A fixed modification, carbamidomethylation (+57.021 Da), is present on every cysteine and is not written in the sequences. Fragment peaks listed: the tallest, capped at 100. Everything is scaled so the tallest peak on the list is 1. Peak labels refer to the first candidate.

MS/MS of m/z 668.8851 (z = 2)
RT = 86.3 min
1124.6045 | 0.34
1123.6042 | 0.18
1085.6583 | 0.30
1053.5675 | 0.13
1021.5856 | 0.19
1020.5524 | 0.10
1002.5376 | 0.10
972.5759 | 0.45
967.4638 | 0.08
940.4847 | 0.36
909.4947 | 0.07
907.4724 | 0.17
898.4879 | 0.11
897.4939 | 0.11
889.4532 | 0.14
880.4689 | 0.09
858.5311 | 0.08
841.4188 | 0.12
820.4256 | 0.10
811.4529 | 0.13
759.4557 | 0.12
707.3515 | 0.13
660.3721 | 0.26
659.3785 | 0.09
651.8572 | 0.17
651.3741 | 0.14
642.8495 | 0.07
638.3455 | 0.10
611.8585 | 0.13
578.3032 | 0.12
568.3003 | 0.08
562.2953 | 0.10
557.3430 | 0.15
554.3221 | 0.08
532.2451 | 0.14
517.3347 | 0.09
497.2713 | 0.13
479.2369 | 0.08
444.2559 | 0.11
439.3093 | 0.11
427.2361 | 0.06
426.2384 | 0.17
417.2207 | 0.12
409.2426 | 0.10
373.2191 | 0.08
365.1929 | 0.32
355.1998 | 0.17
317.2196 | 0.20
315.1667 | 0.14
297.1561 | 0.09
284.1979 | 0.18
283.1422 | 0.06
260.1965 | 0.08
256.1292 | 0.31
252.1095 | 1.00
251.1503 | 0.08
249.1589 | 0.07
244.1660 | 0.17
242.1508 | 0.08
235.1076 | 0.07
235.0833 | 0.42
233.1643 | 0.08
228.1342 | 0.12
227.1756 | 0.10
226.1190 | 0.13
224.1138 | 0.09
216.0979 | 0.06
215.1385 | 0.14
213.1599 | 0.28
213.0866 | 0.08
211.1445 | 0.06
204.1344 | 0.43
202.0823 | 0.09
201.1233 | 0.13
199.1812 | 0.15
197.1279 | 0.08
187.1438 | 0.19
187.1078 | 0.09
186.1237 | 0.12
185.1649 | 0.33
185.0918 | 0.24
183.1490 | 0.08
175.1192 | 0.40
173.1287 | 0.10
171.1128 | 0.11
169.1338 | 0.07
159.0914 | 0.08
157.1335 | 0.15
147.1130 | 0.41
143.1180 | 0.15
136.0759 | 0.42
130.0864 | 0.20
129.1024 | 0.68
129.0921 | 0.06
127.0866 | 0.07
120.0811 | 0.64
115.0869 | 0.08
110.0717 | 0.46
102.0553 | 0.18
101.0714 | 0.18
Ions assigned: 147.11 -> y1 | 204.13 -> y2 | 317.22 -> y3 | 517.33 -> y5 | 759.46 -> y7 | 858.53 -> y8 | 972.58 -> y9 | 1085.66 -> y10 | 611.86 -> y11++ | 252.11 -> b2 | 365.19 -> b3 | 479.24 -> b4 | 578.30 -> b5 | 707.35 -> b6 | 820.43 -> b7 | 907.47 -> b8 | 1020.55 -> b9 | 129.10 -> y1-H2O | 130.09 -> y1-NH3 | 186.12 -> y2-H2O | 187.11 -> y2-NH3 | 235.08 -> b2-NH3 | 889.45 -> b8-H2O | 1002.54 -> b9-H2O | 224.11 -> a2 | 660.37 -> precursor-NH3++ | 284.20 -> internal LLG | 102.06 -> imm(E) | 110.07 -> imm(H)
Matches:
  NHINVELSLLGK 99%
PTMs: none; Molecular formula: C59H101N17O18; Bonds covered: 11 of 11; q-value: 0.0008; Protein's organism: Homo sapiens; Precursor neutral mass: 1335.756 Da; Cleavage: one end was not made by the enzyme; Order taken from the database: none

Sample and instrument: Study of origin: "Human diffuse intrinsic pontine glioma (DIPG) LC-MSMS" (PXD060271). The sample derives from Homo sapiens. Proteins were proteolysed with trypsin. The fragmentation method was HCD, and the measurements were made on Q Exactive HF.